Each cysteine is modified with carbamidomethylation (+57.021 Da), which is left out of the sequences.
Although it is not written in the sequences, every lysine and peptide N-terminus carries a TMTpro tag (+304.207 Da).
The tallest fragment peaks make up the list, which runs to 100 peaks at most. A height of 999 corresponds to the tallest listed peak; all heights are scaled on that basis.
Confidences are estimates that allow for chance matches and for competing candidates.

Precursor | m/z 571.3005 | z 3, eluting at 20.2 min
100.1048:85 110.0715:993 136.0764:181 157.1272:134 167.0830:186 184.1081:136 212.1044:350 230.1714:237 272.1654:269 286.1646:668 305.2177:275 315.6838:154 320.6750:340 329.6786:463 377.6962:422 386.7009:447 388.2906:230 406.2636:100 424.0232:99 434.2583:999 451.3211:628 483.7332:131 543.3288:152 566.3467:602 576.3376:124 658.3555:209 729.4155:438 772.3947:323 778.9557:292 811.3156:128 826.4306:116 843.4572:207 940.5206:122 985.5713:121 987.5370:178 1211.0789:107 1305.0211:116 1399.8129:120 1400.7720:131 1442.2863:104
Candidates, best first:
1) EHSNPNYDK | highly likely
Modifications: only the fixed ones
Molecular formula: C62[13C]14H116N16[15N]4O24
Calculated mass: 1710.8822 Da
Mass error: -1.5 ppm
Explained intensity: 75%
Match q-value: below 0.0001
Precursor neutral mass: 1710.880 Da
Peak labels: 110.0715 imm(H), 136.0764 imm(Y), 184.1081 int. NP-28, 212.1044 int. NP, 286.1646 b2^2, 305.2177 whole tag, 320.6750 b3-18^2, 329.6786 b3^2, 377.6962 b4-18^2, 386.7009 b4^2, 406.2636 a1, 434.2583 b1, 451.3211 y1, 483.7332 b6-17^2, 543.3288 a2, 566.3467 y2, 658.3555 b3, 729.4155 y3, 772.3947 b4, 826.4306 y4-17, 843.4572 y4, 940.5206 y5

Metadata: The sample was prepared from Mus musculus. Conditions of this sample: material: medial prefrontal cortex. Enzyme used for proteolysis: trypsin. Data acquired on Orbitrap Fusion Lumos.